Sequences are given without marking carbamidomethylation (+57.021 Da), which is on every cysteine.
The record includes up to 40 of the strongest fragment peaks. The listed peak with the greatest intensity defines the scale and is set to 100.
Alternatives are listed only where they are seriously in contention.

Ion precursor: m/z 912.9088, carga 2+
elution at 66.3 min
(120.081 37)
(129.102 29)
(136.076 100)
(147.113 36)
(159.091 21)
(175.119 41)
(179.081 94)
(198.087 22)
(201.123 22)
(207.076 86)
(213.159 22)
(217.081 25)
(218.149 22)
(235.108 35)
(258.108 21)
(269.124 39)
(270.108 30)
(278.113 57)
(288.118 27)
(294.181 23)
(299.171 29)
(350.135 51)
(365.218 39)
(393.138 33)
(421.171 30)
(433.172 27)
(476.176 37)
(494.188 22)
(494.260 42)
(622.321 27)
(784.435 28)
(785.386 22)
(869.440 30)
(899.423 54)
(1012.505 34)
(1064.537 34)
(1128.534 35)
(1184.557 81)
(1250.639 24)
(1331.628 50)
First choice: [+43.0058]-YADTFGDINYQEFAK (confidence 0.99)
Molecular formula: C83H113N19O28
Calculated monoisotopic mass: 1823.8002 Da
Explained intensity: 70%
Taxon: Homo sapiens
Residues the ladder does not order: G6-D7
Peak assignments:
ion	m/z
Y immonium	136.076
a1	179.081
b1	207.076
y10	1184.557
b2	278.113
y7	899.423
y11	1331.628
y4	494.260
y3	365.218
b4-H2O	476.176
F immonium	120.081
y1	147.113
y8	1012.505
b3	393.138
int. YQE	421.171
int. ADT-H2O	270.108
y1-H2O	129.102
y5	622.321
int. ADT	288.118
int. DT	217.081
y2	218.149
y6	785.386
b4	494.188
y2-NH3	201.123
int. QE	258.108

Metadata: Sampled organism(s): Homo sapiens. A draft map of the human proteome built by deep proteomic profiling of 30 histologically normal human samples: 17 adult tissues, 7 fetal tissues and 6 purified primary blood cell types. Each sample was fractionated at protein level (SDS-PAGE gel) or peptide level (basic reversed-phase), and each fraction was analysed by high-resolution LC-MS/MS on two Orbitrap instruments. Sample details: clinical group: histologically normal; time: adult; material: monocytes; extract: basic reversed-phase peptide fractionation; method: basic reversed-phase fractionation, LTQ Orbitrap Elite; fraction: 07. Fragmentation was carried out by HCD.